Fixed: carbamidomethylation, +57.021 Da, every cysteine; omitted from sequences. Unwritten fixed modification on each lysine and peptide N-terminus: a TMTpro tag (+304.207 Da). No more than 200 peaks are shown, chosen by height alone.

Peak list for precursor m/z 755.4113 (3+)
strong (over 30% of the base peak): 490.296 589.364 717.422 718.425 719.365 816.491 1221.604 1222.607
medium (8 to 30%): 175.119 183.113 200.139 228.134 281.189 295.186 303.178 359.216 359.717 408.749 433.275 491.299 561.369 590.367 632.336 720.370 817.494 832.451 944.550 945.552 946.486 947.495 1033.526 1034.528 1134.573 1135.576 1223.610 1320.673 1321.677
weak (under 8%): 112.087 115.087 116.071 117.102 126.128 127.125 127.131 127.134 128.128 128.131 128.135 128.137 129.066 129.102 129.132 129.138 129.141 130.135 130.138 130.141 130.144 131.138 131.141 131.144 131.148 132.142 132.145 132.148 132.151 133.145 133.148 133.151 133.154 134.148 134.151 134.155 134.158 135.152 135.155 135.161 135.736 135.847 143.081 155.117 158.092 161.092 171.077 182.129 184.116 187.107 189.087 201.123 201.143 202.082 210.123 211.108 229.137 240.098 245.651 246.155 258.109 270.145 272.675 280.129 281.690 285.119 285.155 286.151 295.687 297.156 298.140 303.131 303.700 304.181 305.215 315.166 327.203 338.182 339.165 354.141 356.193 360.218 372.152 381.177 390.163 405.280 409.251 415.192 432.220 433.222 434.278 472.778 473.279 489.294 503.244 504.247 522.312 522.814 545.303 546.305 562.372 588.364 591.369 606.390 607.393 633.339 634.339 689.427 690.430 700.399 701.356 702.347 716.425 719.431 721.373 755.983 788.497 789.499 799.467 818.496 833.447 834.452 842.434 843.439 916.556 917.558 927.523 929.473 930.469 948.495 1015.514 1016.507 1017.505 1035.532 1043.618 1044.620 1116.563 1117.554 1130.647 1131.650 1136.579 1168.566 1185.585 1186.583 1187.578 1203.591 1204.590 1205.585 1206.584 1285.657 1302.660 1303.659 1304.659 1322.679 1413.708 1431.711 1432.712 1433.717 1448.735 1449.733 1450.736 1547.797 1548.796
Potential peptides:
* QGVQVQVSTSNISSLEGAR (very strong, 99%)
Mods: only the fixed ones; Error: +1.2 ppm; Cleavages seen: 17 of 18; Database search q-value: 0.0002; Taxon: Homo sapiens
Peak annotations: 112.087 Imm-R-NH3, 126.128 reporter ion, 127.125 reporter ion, 127.131 reporter ion, 127.134 reporter ion, 128.128 reporter ion, 128.131 reporter ion, 128.135 reporter ion, 128.137 reporter ion, 129.066 internal-GA, 129.132 reporter ion, 129.138 reporter ion, 129.141 reporter ion, 130.135 reporter ion, 130.138 reporter ion, 130.141 reporter ion, 130.144 reporter ion, 131.138 reporter ion, 131.141 reporter ion, 131.144 reporter ion, 131.148 reporter ion, 132.142 reporter ion, 132.145 reporter ion, 132.148 reporter ion, 132.151 reporter ion, 133.145 reporter ion, 133.148 reporter ion, 133.151 reporter ion, 133.154 reporter ion, 134.148 reporter ion, 134.151 reporter ion, 134.155 reporter ion, 134.158 reporter ion, 135.152 reporter ion, 135.155 reporter ion, 135.161 reporter ion, 158.092 y1-NH3, 161.092 internal-ST-CO, 171.077 internal-ST-H2O, 175.119 y1, 183.113 internal-IS-H2O, 184.116 internal-IS-H2O isotope, 187.107 internal-VS, 189.087 internal-ST, 200.139 internal-VQ-CO, 201.123 internal-IS, 201.143 internal-VQ-CO isotope, 202.082 internal-SN, 228.134 internal-VQ, 229.137 internal-VQ isotope, 240.098 internal-EGA-H2O, 258.109 internal-EGA, 285.119 internal-TSN-H2O, 285.155 internal-GVQ, 286.151 y3-NH3, 297.156 internal-QVS-H2O, 303.131 internal-TSN, 303.178 y3, 304.181 y3 isotope, 305.215 tag ion, 315.166 internal-QVS, 327.203 internal-VQV, 356.193 internal-QVQ, 390.163 internal-STSN, 405.280 a1, 415.192 y4-NH3, 432.220 y4, 433.222 y4 isotope, 433.275 b1, 434.278 b1 isotope, 490.296 b2, 491.299 b2 isotope, 545.303 y5, 546.305 y5 isotope, 561.369 a3, 562.372 a3 isotope, 589.364 b3, 590.367 b3 isotope, 591.369 b3 2nd isotope, 632.336 y6, 633.339 y6 isotope, 634.339 y6 2nd isotope, 689.427 a4, 690.430 a4 isotope, 700.399 b4-NH3, 701.356 y7-H2O, 702.347 y7-NH3, 717.422 b4, 718.425 b4 isotope, 719.365 y7, 719.431 b4 2nd isotope, 720.370 y7 isotope, 721.373 y7 2nd isotope, 788.497 a5, 789.499 a5 isotope, 799.467 b5-NH3, 816.491 b5, 817.494 b5 isotope, 818.496 b5 2nd isotope, 832.451 y8, 833.447 y8 isotope, 834.452 y8 2nd isotope, 916.556 a6, 917.558 a6 isotope, 927.523 b6-NH3, 929.473 y9-NH3, 930.469 y9-NH3 isotope, 944.550 b6, 945.552 b6 isotope, 946.486 y9, 947.495 y9 isotope, 948.495 y9 2nd isotope, 1015.514 y10-H2O, 1016.507 y10-NH3, 1017.505 y10-NH3 isotope, 1033.526 y10, 1034.528 y10 isotope, 1035.532 y10 2nd isotope, 1043.618 b7, 1044.620 b7 isotope, 1116.563 y11-H2O, 1117.554 y11-NH3, 1130.647 b8, 1131.650 b8 isotope, 1134.573 y11, 1135.576 y11 isotope, 1136.579 y11 2nd isotope, 1203.591 y12-H2O, 1204.590 y12-NH3, 1205.585 y12-NH3 isotope, 1206.584 y12-NH3 2nd isotope, 1221.604 y12, 1222.607 y12 isotope, 1223.610 y12 2nd isotope, 1302.660 y13-H2O, 1303.659 y13-NH3, 1304.659 y13-NH3 isotope, 1320.673 y13, 1321.677 y13 isotope, 1322.679 y13 2nd isotope, 1431.711 y14-NH3, 1432.712 y14-NH3 isotope, 1433.717 y14-NH3 2nd isotope, 1448.735 y14, 1547.797 y15, 1548.796 y15 isotope

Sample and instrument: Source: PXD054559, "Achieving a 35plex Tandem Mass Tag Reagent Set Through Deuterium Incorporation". The specimen is from Homo sapiens. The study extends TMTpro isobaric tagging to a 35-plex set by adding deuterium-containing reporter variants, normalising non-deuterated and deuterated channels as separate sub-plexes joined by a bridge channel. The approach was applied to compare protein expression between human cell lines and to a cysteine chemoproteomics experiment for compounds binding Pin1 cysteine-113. Enzyme used for proteolysis: trypsin. Precursor fragmentation: HCD.